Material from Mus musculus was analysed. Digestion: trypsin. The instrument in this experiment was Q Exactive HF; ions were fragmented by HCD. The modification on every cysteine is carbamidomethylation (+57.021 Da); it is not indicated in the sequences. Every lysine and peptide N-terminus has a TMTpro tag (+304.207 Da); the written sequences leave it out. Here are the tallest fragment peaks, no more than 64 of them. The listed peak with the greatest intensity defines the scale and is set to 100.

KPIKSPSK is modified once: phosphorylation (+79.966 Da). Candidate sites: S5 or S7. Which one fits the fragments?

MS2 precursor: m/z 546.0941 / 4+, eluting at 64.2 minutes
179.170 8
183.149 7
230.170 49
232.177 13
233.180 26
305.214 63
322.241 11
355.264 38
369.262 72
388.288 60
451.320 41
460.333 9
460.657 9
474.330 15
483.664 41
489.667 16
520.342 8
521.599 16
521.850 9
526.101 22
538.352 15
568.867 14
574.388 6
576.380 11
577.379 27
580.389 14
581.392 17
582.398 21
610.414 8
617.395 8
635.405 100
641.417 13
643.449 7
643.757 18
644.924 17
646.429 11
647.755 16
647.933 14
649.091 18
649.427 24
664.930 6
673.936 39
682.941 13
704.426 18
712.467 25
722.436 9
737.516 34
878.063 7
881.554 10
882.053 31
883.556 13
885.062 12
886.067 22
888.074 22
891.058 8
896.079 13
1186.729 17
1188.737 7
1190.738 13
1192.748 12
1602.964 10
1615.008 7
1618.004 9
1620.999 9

S5 fits y2 at 538.352 and y3 at 635.405; the alternative, S7, fails to. The answer is S5, corresponding to KPIKS[Phospho]PSK.

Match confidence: high, 99%
Fragment annotation: 451.320 = y1 | 538.352 = y2 | 635.405 = y3 | 737.516 = b1 | 369.262 = b1^2+ | 474.330 = b3^2+ | 460.657 = b4^3+ | 520.342 = y2-H2O | 617.395 = y3-H2O | 704.426 = y4-H3PO4 | 568.867 = y5-H3PO4^2+ | 673.936 = y7-H3PO4^2+ | 521.599 = precursor-H3PO4^4+ | 643.449 = int. PIK | 305.214 = tag ion | 521.850 = precursor-H3PO4^4+ isotope